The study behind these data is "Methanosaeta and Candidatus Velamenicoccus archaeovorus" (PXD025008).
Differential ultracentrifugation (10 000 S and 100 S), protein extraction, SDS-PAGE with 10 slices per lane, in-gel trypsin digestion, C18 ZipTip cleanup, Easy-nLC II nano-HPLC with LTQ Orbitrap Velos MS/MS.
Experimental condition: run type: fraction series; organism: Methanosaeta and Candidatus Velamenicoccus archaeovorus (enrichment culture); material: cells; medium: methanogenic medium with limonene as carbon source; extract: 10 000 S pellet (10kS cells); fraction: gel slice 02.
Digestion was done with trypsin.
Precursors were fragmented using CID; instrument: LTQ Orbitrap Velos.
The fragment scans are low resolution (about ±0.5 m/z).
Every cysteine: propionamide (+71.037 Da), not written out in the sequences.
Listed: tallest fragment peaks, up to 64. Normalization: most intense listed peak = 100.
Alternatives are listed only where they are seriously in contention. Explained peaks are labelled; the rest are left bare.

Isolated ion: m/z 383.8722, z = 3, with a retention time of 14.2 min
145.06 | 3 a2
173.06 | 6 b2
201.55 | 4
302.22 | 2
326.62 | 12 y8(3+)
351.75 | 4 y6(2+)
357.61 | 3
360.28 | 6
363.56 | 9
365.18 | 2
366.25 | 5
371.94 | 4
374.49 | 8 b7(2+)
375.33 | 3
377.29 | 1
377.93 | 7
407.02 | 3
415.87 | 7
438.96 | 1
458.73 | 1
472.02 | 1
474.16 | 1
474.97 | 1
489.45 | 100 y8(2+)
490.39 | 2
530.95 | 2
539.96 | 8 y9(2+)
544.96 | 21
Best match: ATFQNADVKR
Conf.: 99%
Modifications: none
Formula: C49H80N16O16
Mass error: +0.8 ppm
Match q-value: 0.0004
Order not fixed by the main ion series: F3-Q4, N5-D7, V8-R10